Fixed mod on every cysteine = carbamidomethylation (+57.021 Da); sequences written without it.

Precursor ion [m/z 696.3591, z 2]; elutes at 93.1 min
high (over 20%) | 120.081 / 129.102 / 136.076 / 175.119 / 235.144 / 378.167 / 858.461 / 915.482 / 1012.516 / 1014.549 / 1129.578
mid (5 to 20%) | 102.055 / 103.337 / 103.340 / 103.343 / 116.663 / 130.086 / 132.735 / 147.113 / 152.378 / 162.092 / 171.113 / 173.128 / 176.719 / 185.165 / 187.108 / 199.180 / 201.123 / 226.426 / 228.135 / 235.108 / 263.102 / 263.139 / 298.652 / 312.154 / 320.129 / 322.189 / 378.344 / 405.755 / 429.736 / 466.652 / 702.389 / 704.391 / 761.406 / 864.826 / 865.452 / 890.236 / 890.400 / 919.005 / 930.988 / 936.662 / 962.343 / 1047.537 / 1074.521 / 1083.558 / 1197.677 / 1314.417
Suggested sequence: VYDVGPGPVWFR
Probability: 99%
Alternatives: none
PTMs: none; Chemical formula: C68H94N16O16; Calculated monoisotopic mass: 1390.7034 Da; Precursor error: +0.2 ppm; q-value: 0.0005; Protein: Deleted in malignant brain tumors 1 protein (DMBT1, A0A2B4S8Z0); Location: 1029-1040; Taxon: Stylophora pistillata; Observed mass: 1390.704 Da; Order taken from the database: V1-Y2, P8-W10
Assigned peaks: 120.081 = imm. F, 136.076 = imm. Y, 175.119 = y1, 235.144 = a2, 263.139 = b2, 322.189 = y2, 378.167 = b3, 429.736 = y7^2+, 704.391 = y5, 761.406 = y6, 858.461 = y7, 915.482 = y8, 1014.549 = y9, 1129.578 = y10

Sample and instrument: In terms of species, the sample is from Stylophora pistillata. Recorded for this sample: material: skeleton (cleaned skeletal powder); treatment: BS3 cross-linking; extract: EDTA-soluble skeletal organic matrix. Proteins were digested with trypsin. The experiment used Q Exactive HF as its mass spectrometer.